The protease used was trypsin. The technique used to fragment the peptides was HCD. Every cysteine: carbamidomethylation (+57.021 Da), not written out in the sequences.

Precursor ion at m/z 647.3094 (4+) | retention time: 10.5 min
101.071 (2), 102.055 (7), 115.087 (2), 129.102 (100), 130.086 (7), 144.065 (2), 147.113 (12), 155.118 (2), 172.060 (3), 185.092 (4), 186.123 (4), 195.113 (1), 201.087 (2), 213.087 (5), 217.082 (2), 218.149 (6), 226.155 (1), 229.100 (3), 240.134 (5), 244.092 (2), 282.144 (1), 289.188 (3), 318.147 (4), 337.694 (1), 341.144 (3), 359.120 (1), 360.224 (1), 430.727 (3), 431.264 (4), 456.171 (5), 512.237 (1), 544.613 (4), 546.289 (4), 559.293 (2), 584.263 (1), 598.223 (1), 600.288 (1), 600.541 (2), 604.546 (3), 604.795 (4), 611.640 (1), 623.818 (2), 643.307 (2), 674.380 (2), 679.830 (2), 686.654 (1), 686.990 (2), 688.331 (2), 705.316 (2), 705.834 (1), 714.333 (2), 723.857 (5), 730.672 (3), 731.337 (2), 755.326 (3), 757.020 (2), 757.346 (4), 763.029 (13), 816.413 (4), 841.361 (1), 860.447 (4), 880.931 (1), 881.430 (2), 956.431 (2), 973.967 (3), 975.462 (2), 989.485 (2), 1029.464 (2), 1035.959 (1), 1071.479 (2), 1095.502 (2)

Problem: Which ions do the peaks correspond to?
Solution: 129.102 -> y1-H2O; 763.029 -> y22+++; 147.113 -> y1; 130.086 -> y1-NH3; 102.055 -> Imm-E; 218.149 -> y2; 723.857 -> y14++; 456.171 -> PDQD internal; 860.447 -> y9; 816.413 -> y16++; 604.795 -> y23++++ isotope; 431.264 -> y5; 546.289 -> y6; 544.613 -> y16+++; 755.326 -> b6; 341.144 -> PDQ internal; 730.672 -> y21+++; 604.546 -> y23++++; 430.727 -> y9++; 289.188 -> y3; 973.967 -> y19++; 172.060 -> b1; 989.485 -> y10; 1095.502 -> y21++; 559.293 -> y11++; 101.071 -> Imm-Q; 881.430 -> y17++ isotope; 144.065 -> a1; 674.380 -> y7; 623.818 -> y12++; 688.331 -> y13++; 679.830 -> y13-NH3++; 282.144 -> b2-H2O; 360.224 -> y4; 880.931 -> y17++; 512.237 -> b4; 337.694 -> y7++; 359.120 -> DQD internal

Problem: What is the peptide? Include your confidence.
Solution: [Acetyl]-EKPDQDAEGKAEEKEGEKDAAAAK
Confidence in the match: 99%